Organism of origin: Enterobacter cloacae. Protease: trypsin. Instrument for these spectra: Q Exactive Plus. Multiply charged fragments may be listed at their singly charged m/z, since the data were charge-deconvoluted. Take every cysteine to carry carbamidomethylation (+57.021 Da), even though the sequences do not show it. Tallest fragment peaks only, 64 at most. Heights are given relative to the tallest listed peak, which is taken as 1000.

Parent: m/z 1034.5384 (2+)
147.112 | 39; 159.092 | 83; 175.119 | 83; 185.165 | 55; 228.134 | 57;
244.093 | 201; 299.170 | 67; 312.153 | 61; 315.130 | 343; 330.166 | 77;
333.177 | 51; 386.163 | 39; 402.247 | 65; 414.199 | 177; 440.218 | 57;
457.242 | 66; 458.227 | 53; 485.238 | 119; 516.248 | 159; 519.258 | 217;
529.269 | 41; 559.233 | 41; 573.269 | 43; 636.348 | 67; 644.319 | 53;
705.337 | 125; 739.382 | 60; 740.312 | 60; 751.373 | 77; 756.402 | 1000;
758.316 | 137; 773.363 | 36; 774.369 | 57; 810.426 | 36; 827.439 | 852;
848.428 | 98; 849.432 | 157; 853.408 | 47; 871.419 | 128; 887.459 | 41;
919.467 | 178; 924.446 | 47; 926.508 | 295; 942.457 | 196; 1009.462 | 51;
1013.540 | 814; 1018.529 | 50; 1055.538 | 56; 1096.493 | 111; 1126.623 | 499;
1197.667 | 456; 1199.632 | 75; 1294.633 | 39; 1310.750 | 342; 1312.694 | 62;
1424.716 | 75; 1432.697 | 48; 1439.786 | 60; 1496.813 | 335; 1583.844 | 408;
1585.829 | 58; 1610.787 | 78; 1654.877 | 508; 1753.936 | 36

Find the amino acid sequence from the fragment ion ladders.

Taking the precursor at m/z 1034.5384 with its charge of 2+, we get a neutral mass of 2067.062 Da.

Start at 19.018 (water plus a proton) and follow the y series from the C-terminus:
y1 175.119: +156.101 = R
y3 402.247: +227.128 = perhaps A + R, or L/I + N, or Q + V (order unknown)
y 756.402: +354.155 = a gap of unknown composition
y 827.439: +71.037 = A
y 926.508: +99.069 = V
y 1013.540: +87.032 = S
y 1126.623: +113.083 = L/I
y 1197.667: +71.044 = A
y 1310.750: +113.083 = L/I
y 1439.786: +129.036 = E
y 1496.813: +57.027 = G
y 1583.844: +87.031 = S
y 1654.877: +71.033 = A
y 1753.936: +99.059 = V
From the final y ion to the full peptide (MH+): 314.13 = perhaps Q + W (order unknown)

b ions, from the N-terminus, starting at a proton (1.007):
b 244.093: +243.086 = perhaps D + Q, or E + N, or G + W (order unknown)
b 315.130: +71.037 = A
b 414.199: +99.069 = V
b 485.238: +71.039 = A
b 871.419: +386.181 = a gap of unknown composition
b 942.457: +71.038 = A
b 1055.538: +113.081 = L/I

These steps get as far as {243.086}AVASGELALSVA{354.155}{227.128}R, leaving the gaps open. L stands for leucine or isoleucine, which have the same mass.

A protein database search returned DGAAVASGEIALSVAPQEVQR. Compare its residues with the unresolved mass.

Gap 243.086 -> DGA (243.086)
Gap 354.155 -> PQE (354.154)
Gap 227.128 -> VQ (227.127)
Peptide mass: 2067.060 Da (calculated).

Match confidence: 0.99
Peak identities:
m/z 756.402: y6
m/z 827.439: y7
m/z 1013.540: y9
m/z 1654.877: y16
m/z 1126.623: y10
m/z 1197.667: y11
m/z 1583.844: y15
m/z 315.130: b4
m/z 1310.750: y12
m/z 1496.813: y14
m/z 926.508: y8
m/z 244.093: b3
m/z 942.457: b11
m/z 414.199: b5
m/z 871.419: b10
m/z 485.238: b6
m/z 175.119: y1
m/z 299.170: int(GAAV)
m/z 457.242: a6
m/z 402.247: y3
m/z 739.382: y6-NH3
m/z 1439.786: y13
m/z 228.134: int(VQ)
m/z 1055.538: b12
m/z 924.446: b11-H2O
m/z 853.408: b10-H2O
m/z 1753.936: y17